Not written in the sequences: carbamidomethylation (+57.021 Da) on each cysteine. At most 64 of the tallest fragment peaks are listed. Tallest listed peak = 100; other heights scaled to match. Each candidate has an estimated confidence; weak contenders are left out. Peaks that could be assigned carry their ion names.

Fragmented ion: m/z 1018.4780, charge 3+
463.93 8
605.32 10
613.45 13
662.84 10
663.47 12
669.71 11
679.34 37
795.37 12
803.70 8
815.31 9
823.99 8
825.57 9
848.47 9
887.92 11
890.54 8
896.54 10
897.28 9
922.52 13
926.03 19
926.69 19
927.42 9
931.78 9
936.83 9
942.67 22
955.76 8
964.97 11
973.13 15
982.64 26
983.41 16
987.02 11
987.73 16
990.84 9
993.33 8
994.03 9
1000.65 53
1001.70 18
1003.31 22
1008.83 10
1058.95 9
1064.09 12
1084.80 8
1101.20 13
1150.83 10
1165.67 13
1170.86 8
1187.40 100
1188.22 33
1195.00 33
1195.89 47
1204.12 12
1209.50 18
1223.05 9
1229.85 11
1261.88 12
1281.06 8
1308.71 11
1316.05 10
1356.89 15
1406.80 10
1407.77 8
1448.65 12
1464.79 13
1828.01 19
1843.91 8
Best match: none found
Observed mass: 3052.412 Da

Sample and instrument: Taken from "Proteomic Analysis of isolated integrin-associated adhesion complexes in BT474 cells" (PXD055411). Species: Homo sapiens. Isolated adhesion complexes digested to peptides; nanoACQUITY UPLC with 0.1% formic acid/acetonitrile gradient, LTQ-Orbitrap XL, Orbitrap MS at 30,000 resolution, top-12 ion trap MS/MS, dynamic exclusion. Sample details: strain: BT474; material: isolated integrin-associated adhesion complexes. Expect fragment mass errors of up to 0.5 m/z.